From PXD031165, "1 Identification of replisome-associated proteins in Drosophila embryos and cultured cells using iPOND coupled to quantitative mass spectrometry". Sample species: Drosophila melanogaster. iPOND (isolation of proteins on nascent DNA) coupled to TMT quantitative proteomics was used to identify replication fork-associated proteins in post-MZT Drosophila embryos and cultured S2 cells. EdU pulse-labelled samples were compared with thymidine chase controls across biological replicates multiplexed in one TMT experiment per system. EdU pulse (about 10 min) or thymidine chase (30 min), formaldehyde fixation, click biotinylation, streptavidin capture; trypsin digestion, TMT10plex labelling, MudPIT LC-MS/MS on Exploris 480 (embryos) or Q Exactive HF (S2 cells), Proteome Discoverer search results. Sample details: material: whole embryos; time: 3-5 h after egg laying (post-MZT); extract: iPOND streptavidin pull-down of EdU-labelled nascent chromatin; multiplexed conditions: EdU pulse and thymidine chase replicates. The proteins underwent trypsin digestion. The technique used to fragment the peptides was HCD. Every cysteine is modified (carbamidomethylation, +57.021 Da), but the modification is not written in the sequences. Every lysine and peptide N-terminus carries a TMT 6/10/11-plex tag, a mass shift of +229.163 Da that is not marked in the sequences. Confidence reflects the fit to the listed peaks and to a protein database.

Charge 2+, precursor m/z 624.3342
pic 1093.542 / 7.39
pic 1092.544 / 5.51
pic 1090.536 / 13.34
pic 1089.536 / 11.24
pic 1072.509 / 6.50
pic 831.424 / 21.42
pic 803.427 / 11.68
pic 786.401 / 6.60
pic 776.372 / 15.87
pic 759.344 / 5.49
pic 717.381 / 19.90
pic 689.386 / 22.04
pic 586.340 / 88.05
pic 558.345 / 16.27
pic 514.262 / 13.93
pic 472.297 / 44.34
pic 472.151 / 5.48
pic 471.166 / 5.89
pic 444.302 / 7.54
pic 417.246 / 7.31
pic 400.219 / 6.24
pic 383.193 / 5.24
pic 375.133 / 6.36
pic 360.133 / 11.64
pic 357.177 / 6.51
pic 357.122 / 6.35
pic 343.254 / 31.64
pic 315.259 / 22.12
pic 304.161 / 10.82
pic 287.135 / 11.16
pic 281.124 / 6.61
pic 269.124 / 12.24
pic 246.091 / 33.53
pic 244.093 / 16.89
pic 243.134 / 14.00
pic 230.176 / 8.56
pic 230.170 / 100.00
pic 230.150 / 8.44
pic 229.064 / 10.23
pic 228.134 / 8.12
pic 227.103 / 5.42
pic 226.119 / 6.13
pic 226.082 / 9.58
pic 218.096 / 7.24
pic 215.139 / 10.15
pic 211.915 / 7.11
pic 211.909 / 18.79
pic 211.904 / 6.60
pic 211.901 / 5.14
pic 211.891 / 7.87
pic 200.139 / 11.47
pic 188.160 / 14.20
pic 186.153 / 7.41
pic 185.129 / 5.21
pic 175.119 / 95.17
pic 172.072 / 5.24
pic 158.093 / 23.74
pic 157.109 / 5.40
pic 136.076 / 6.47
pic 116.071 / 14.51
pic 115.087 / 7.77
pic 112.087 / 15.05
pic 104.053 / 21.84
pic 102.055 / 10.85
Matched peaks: 102.055 (E immonium) | 104.053 (M immonium) | 112.087 (R-NH3 immonium) | 157.109 (y1-H2O) | 158.093 (y1-NH3) | 175.119 (y1) | 200.139 (int. NL-CO) | 215.139 (int. LE-CO) | 218.096 (int. NM-CO) | 226.082 (int. EN-H2O) | 228.134 (int. NL) | 230.170 (whole tag) | 243.134 (int. LE) | 244.093 (int. EN) | 246.091 (int. NM) | 287.135 (y2-NH3) | 304.161 (y2) | 315.259 (a1) | 343.254 (b1) | 357.122 (int. ENM-H2O) | 357.177 (int. NLE) | 360.133 (int. NMN) | 375.133 (int. ENM) | 400.219 (y3-NH3) | 417.246 (y3) | 444.302 (a2) | 472.297 (b2) | 514.262 (y4-NH3) | 558.345 (a3) | 586.340 (b3) | 689.386 (a4) | 717.381 (b4) | 759.344 (y6-NH3) | 776.372 (y6) | 803.427 (a5) | 831.424 (b5)
Ranking:
  LENMNLER (prob. 99%)
Elemental formula: C49[13C]4H91N14[15N]O17S; Calculated mass: 1246.6543 Da; Mass error: -0.3 ppm; Intensity explained: 77%; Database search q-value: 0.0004; Protein: Vitellogenin-1 (Yp1, P02843); Position in protein: 58-65